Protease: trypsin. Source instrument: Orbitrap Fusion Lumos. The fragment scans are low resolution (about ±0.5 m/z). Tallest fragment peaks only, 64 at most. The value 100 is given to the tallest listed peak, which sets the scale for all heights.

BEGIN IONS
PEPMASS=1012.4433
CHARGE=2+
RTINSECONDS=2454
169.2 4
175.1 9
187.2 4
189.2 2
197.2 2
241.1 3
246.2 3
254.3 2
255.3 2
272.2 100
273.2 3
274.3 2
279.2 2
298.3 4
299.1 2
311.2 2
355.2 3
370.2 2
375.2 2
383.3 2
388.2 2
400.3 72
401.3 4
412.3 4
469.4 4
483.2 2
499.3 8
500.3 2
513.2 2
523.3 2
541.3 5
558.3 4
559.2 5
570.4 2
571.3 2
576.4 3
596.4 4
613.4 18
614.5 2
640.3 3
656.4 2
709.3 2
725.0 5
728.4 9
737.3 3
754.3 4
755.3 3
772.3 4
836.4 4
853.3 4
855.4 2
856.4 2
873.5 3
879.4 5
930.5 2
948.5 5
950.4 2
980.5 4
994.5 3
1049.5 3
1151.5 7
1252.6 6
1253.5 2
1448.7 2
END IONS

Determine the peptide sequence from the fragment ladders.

Neutral precursor mass: 2022.872 Da, from m/z 1012.4433 at charge 2+.

Start at 19.018 (water plus a proton) and follow the y series from the C-terminus:
y1 175.1: +156.1 = R
y2 272.2: +97.1 = P
y3 400.3: +128.1 = K/Q
y4 499.3: +99.0 = V
y5 613.4: +114.1 = N
y6 728.4: +115.0 = D
y ion 879.4: +151.0 = an unassigned stretch
y ion 980.5: +101.1 = T
y ion 1151.5: +171.0 = a gap consistent with G + N
y ion 1252.6: +101.1 = T
What remains between the final y ion and the whole peptide (MH+)? 771.3 = an unassigned stretch

From the N-terminus, the b series, with one proton (1.007) as its origin:
b ion 246.2: +245.2 = a gap consistent with M + N
b ion 375.2: +129.0 = E
b ion 772.3: +397.1 = an unassigned stretch
b ion 873.5: +101.2 = T
b ion 930.5: +57.0 = G

Across the two ladders, b 930.5 to the complement of y 980.5: 113.9 = N

Partial sequence: (245.2 Da)E(397.1 Da)TGNT(151.0 Da)DNV(K/Q)PR.

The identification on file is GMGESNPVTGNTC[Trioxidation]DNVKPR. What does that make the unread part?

Gap 245.2 -> GMG (245.083)
Gap 397.1 -> SNPV (397.196)
Gap 151.0 -> C[Trioxidation] (150.994)
Calculated mass 2022.874 Da; observed 2022.872 Da.

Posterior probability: 0.90
Ions assigned: 175.1 is y1 | 272.2 is y2 | 400.3 is y3 | 499.3 is y4 | 613.4 is y5 | 728.4 is y6 | 879.4 is y7 | 980.5 is y8 | 1151.5 is y10 | 1252.6 is y11 | 725.0 is y13^2 | 246.2 is b3 | 375.2 is b4 | 772.3 is b8 | 873.5 is b9 | 930.5 is b10 | 383.3 is y3-17 | 596.4 is y5-17 | 558.3 is b6-18 | 559.2 is b6-17 | 754.3 is b8-18 | 855.4 is b9-18 | 856.4 is b9-17 | 401.3 is y3 13C | 500.3 is y4 13C | 614.5 is y5 13C | 1253.5 is y11 13C